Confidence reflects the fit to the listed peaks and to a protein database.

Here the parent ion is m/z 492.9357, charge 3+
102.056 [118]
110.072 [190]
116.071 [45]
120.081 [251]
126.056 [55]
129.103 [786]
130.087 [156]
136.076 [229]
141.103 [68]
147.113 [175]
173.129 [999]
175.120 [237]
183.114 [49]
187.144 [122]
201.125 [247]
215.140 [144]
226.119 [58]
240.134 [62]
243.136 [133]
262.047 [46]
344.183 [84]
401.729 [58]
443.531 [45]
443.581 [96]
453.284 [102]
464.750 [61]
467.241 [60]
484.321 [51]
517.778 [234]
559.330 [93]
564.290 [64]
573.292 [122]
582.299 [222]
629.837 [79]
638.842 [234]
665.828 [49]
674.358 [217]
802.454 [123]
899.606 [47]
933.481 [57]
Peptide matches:
1. SIIETMKDQQKR [99%]
Modified residues: none; Chemical formula: C61H109N19O21S; Precursor error: +5.9 ppm; Bond coverage: 8 of 11; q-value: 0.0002; Source protein: SH3 domain-containing kinase-binding protein 1 (SH3KBP1, Q96B97); Protein's organism: Homo sapiens
Assignments:
| m/z | ion |
|---|---|
| 175.120 | y1+ |
| 559.330 | y4+ |
| 674.358 | y5+ |
| 802.454 | y6+ |
| 401.729 | y6++ |
| 933.481 | y7+ |
| 517.778 | y8++ |
| 582.299 | y9++ |
| 638.842 | y10++ |
| 201.125 | b2+ |
| 573.292 | y9-H2O++ |
| 629.837 | y10-H2O++ |
| 183.114 | b2-H2O+ |
| 173.129 | a2+ |
| 215.140 | internal IE-CO |
| 243.136 | internal IE |
| 344.183 | internal IET |
| 102.056 | Imm-E |

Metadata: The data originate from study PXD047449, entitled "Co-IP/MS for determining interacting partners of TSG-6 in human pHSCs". Organism(s): Homo sapiens. The sample: material: primary hepatic stellate cells; treatment: recombinant His-tagged TSG-6; time: 2 h; extract: anti-His tag co-immunoprecipitation. The digestion used trypsin. Instrument: Orbitrap Fusion (fragmentation by HCD).